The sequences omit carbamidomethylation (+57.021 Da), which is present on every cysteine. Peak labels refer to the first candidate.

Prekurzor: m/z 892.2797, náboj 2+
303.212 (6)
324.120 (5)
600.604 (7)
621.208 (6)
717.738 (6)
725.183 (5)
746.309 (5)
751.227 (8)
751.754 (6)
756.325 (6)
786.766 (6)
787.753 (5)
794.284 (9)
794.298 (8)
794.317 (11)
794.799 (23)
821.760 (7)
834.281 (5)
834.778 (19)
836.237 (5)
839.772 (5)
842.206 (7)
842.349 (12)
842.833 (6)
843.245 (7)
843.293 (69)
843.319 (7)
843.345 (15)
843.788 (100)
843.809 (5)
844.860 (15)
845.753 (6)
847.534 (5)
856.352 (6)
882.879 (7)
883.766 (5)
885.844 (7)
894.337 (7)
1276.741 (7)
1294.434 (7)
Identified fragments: none
Possible identities: unidentified

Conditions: Organism: Homo sapiens. Proteolysis was carried out with trypsin. MS/MS acquired on autoflex.